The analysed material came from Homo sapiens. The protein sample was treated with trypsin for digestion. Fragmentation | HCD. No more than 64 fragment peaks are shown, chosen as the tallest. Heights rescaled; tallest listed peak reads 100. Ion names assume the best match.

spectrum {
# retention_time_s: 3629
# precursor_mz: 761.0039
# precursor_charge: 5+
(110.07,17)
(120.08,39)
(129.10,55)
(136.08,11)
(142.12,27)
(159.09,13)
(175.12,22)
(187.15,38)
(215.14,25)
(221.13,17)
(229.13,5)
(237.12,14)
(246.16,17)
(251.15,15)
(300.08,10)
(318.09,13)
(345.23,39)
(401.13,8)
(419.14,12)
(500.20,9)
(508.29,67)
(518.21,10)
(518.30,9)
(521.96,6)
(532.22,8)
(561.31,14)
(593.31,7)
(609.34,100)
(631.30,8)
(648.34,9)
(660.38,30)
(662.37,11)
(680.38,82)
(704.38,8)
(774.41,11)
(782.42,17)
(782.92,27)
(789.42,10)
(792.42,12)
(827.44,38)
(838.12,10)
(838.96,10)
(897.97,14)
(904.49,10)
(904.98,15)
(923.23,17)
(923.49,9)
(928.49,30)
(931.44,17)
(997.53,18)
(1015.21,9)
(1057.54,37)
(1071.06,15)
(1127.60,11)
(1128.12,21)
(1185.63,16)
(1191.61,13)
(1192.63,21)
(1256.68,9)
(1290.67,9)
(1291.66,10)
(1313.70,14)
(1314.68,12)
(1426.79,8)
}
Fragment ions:
175.12,y1 +R
246.16,y2 +A
345.23,y3 +V
508.29,y4 +Y
609.34,y5 +T
680.38,y6 +A
827.44,y7 +F
928.49,y8 +T
1057.54,y9 +E
1185.63,y10 +K
593.31,y10²⁺
1313.70,y11 +Q
1426.79,y12 +L
782.42,y13²⁺ +H
521.96,y13³⁺
838.96,y14²⁺ +L
1071.06,y17²⁺ +FWM
1127.60,y18²⁺ +L
215.14,b2 +IT
532.22,b5 +DSD
631.30,b6 +V
931.44,b9 +KGD
1191.61,b11 +LF
1290.67,b12 +V
774.41,b14²⁺ +KE
904.49,b16²⁺ +LF
997.53,b17²⁺ +W
792.42,b20³⁺ +MLH
229.13,y2-NH3
662.37,y6-H2O
648.34,y11-H2O²⁺
187.15,a2
251.15,LH internal
300.08,DSD-H2O internal
318.09,DSD internal
419.14,TDSD internal
518.30,KELF internal
110.07,imm. H
120.08,imm. F
136.08,imm. Y
159.09,imm. W
782.92,y13²⁺ isotope
904.98,b16²⁺ isotope
1291.66,b12 isotope
Candidate peptides: {"ITDSDVKGDLFVKELFWMLHLQKETFATYVAR": 0.99}
Molecular formula: C177H270N42O49S
Monoisotopic mass: 3799.9648 Da
Precursor error: +4.8 ppm
Organism: Homo sapiens